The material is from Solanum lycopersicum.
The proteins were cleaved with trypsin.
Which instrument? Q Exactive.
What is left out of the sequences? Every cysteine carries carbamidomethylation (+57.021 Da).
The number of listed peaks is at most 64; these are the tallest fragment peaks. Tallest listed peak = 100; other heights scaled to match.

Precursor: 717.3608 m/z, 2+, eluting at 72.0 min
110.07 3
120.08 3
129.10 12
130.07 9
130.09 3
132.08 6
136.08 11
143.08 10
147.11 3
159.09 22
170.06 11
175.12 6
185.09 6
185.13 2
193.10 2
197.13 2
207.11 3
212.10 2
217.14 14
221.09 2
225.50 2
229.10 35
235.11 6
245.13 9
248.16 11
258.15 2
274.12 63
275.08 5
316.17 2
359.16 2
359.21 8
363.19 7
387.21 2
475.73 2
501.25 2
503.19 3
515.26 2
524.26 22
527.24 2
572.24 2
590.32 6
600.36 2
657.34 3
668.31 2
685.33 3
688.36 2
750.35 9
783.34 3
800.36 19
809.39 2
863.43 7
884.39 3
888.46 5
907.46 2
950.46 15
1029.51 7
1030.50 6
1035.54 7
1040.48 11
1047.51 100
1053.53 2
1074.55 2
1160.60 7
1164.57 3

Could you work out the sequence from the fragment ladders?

The uncharged mass of the precursor at m/z 717.3608 (2+) is 1432.707 Da.

The y series is read from the C-terminus and starts from water plus a proton (19.018):
y1 147.11: +128.09 = K
y2 248.16: +101.05 = T
y3 363.19: +115.03 = D
y5 590.32: +227.13 = a gap, perhaps A + R, or L/I + N, or Q + V
y6 750.35: +160.03 = C(+57.02)
y7 863.43: +113.08 = L/I
y8 950.46: +87.03 = S
y9 1047.51: +97.05 = P
y10 1160.60: +113.09 = L/I
From the final y ion to the whole peptide (MH+): 273.11 = a gap, perhaps C(+57.02) + L/I, or S + W

Reading from the N-terminal end, the b series starts at a proton (1.007):
b2 143.08: +142.07 = tentatively A + A
b3 274.12: +131.04 = M
b4 387.21: +113.09 = L/I

That gives [142.07]MLPSLC[227.13]DTK; these steps do not settle the rest. L stands for leucine or isoleucine, which have the same mass.

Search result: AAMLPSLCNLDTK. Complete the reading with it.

142.07 = AA (calculated 142.074)
227.13 = NL (calculated 227.127)
Calculated mass 1432.705 Da; observed 1432.707 Da.

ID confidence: 0.99
Fragment ions: 129.10 y1-18, 130.09 y1-17, 143.08 b2, 147.11 y1, 185.09 int(PS), 217.14 int(ML-28), 245.13 int(ML), 248.16 y2, 274.12 b3, 275.08 int(CN), 316.17 int(AML), 359.21 a4, 363.19 y3, 387.21 b4, 475.73 y8^2+, 503.19 int(CNLD), 515.26 y9-18^2+, 524.26 y9^2+, 590.32 y5, 685.33 int(PSLCNL), 750.35 y6, 863.43 y7, 950.46 y8, 1029.51 y9-18, 1030.50 y9-17, 1047.51 y9, 1053.53 b10-18, 1160.60 y10